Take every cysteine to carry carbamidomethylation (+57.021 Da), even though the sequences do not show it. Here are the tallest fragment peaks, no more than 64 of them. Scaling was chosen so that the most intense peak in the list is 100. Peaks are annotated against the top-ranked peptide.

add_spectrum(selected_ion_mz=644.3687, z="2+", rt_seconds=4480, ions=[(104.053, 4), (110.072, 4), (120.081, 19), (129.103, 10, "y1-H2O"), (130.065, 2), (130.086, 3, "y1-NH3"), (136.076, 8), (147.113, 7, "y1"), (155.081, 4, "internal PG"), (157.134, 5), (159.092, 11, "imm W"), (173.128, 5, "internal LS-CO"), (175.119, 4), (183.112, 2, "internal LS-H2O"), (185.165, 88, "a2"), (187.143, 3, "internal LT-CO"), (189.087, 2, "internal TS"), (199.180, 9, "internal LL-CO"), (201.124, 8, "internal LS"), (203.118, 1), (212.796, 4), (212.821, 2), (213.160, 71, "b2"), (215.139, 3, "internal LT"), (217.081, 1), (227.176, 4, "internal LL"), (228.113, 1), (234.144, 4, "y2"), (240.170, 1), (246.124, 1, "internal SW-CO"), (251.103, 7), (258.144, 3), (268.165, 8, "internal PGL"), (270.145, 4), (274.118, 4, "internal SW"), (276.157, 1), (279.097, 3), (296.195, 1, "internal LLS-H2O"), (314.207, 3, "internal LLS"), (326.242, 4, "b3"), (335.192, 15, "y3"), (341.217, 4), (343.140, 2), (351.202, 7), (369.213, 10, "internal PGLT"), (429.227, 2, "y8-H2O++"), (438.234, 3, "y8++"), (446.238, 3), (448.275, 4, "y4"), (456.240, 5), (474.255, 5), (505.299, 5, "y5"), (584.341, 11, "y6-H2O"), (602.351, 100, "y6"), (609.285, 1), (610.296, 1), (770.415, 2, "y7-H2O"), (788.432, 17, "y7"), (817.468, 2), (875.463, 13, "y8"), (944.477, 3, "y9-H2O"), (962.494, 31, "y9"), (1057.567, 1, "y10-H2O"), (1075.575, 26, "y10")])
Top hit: VLLSSWPGLTSK (confidence 99%)
Mods: none; Explained intensity: 83%; Bond coverage: 10 of 11; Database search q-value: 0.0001; Protein's organism: Dreissena polymorpha; Residues whose order the peaks leave open: V1-L2

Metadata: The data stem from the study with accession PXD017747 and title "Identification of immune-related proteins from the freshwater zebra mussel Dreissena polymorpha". Biological source: Dreissena polymorpha. Protease: trypsin. Instrument for these spectra: Q Exactive HF.